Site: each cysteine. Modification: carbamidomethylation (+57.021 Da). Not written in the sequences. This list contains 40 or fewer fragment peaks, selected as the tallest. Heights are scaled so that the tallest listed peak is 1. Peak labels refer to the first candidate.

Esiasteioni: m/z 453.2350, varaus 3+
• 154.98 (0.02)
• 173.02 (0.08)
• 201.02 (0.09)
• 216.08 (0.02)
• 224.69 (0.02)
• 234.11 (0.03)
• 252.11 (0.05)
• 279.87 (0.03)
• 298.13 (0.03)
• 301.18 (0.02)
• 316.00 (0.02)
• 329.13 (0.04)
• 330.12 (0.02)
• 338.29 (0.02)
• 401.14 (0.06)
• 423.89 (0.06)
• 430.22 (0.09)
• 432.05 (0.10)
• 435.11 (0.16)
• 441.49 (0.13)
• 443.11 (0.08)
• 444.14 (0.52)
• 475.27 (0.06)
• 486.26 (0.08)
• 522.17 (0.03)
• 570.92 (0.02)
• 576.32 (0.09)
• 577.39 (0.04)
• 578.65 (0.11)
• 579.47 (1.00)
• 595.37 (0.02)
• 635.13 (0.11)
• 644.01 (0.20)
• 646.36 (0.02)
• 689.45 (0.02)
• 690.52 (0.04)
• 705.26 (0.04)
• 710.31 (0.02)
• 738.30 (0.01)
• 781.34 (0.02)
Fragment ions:
252.11  y2
781.34  y6
579.47  y9^2
644.01  y10^2
201.02  b2
316.00  b3
234.11  y2-H2O
173.02  a2
430.22  b4-H2O or y4-H2O
Likeliest peptide: AEDK(+4)EWM(ox)PVTK(+4) (confident)
Mods: a SILAC label on K4, oxidation on M7 and a SILAC label on K11 | Formula: C59H84[2H]8N14O20S | Monoisotopic mass: 1356.6835 Da | Precursor mass error: -0.3 ppm | Share of listed intensity explained: 44% | Backbone bonds with an ion: 5 of 10 | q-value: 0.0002 | From protein: Small ribosomal subunit protein uS5 (RPS2, P15880) | Protein positions: 55-65 | Taxon: Homo sapiens | Precursor neutral mass: 1356.683 Da

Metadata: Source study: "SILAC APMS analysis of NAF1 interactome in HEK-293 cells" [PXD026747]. This sample is of Homo sapiens origin. Sample details: strain: Flp-In T-REx 293; material: cells; time: 3 h induction. The protease used was trypsin. The mass spectrometer used for acquisition was LTQ Orbitrap Elite. The fragment scans are low resolution (about ±0.5 m/z).